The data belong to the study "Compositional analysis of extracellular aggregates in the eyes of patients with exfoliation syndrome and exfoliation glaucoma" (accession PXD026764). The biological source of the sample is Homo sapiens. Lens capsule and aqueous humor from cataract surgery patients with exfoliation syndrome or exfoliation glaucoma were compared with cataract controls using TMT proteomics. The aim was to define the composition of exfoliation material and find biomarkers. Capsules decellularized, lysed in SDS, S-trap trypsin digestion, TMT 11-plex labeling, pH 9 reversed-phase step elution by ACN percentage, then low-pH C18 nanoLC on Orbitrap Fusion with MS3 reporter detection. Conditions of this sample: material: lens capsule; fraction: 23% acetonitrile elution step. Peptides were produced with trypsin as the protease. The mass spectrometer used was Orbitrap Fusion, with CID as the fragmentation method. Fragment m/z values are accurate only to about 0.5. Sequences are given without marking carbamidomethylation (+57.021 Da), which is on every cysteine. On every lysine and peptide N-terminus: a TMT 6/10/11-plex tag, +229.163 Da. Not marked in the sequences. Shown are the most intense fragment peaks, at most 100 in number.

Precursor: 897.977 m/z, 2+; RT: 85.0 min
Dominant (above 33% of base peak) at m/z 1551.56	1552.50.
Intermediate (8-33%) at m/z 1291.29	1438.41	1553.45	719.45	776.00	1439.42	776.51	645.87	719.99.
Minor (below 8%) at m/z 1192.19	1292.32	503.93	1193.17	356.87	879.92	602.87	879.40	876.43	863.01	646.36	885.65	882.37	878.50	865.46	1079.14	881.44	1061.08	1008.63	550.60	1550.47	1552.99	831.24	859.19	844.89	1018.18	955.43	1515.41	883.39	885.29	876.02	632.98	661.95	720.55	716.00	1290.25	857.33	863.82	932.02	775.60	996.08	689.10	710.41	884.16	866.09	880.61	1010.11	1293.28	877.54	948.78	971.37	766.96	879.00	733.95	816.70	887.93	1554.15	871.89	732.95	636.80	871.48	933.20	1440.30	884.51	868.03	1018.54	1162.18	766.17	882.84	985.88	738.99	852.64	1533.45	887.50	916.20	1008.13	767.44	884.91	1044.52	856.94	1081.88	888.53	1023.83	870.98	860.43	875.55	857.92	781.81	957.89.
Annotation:
356.87	y3
503.93	y4
602.87	y5
863.01	b6
1079.14	b8
1192.19	b9
1291.29	b10
1438.41	b11
1551.56	b12
863.82	b6 iso1
1193.17	b9 iso1
1439.42	b11 iso1
1552.50	b12 iso1
Peptide call: AQGFTEDTIVFLPQ
P(correct): 0.95
PTMs: only the fixed ones | Molecular formula: C80[13C]4H128N17[15N]O25 | Bonds covered: 6 of 13 | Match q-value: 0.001 | Protein match: Prostaglandin-H2 D-isomerase (PTGDS, P41222) | Protein positions: 169-182 | Taxon: Homo sapiens | Observed mass: 1793.939 Da | Residues whose order the peaks leave open: A1-E6, D7-T8, P13-Q14